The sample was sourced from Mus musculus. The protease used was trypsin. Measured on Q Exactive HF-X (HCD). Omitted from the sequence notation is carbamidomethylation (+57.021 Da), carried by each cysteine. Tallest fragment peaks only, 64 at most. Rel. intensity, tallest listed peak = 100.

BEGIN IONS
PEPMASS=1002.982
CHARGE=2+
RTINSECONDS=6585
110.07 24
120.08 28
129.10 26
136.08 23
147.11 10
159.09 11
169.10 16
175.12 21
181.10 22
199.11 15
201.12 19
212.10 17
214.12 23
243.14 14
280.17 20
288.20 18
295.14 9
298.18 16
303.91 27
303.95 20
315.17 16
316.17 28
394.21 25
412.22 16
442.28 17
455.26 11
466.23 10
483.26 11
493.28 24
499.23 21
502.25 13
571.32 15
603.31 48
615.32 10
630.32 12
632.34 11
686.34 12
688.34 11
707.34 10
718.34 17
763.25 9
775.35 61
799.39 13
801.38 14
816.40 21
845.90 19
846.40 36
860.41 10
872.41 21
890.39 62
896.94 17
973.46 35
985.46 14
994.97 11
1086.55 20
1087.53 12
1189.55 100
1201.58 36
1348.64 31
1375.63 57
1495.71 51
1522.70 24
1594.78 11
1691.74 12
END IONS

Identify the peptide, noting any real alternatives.
LSNPAFWWIDGN(+0.98)GEELR
Confidence: near certain
Alternative assignments: none

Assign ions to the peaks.
y1 (175.12); y2 (288.20); y5 (603.31); y6 (718.34); y7 (775.35); y8 (890.39); y9++ (502.25); y10 (1189.55); y11 (1375.63); y12 (1522.70); y14++ (845.90); b2 (201.12); b3 (315.17); b4 (412.22); b5 (483.26); b6 (630.32); b7 (816.40); b4-H2O (394.21); b5-NH3 (466.23); b7-NH3 (799.39); b8-NH3 (985.46); a5 (455.26); internal-PA (169.10); internal-NP (212.10); internal-EL (243.14); internal-PAF (316.17); imm. F (120.08); imm. W (159.09); y14++ isotope (846.40)

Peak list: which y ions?
y1, y2, y5, y6, y7, y8, y9, y10, y11, y12 and y14.

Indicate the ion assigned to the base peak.
The identity of the m/z 1189.55 peak is y10: the last 10 residues (WIDGNGEELR), charge 1+.